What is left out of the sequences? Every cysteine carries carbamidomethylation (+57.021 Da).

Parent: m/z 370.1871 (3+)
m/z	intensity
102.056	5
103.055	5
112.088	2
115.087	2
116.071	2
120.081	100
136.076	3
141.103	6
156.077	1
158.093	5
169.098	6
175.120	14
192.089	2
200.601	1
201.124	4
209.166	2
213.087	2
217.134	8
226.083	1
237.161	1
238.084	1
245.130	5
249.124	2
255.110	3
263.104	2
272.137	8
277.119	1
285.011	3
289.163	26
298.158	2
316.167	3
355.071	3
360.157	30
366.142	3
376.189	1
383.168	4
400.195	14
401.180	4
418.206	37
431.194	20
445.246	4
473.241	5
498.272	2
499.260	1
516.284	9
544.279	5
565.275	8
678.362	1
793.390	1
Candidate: APFDLFENR (confidence 0.99)
Bonds covered: 7 of 8; Taxon: Homo sapiens; Measured neutral mass: 1107.539 Da
What each peak is:
  102.056 imm. E
  112.088 imm. R-17
  120.081 imm. F
  141.103 a2
  158.093 y1-17
  169.098 b2
  175.120 y1
  200.601 y3-18^2
  217.134 internal PF-28
  245.130 internal PF
  249.124 internal FE-28
  263.104 internal FD
  272.137 y2-17
  277.119 internal FE
  289.163 y2
  298.158 b3-18
  316.167 b3
  360.157 internal PFD
  376.189 internal FDL
  400.195 y3-18
  401.180 y3-17
  418.206 y3
  431.194 b4
  473.241 internal PFDL
  516.284 a5
  544.279 b5
  565.275 y4
  678.362 y5
  793.390 y6

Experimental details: Sample from Homo sapiens. Sample details: material: colorectal tissue, microdissected cells (FFPE); clinical group: cancer. Peptides were produced with trypsin as the protease. Fragmentation method: HCD.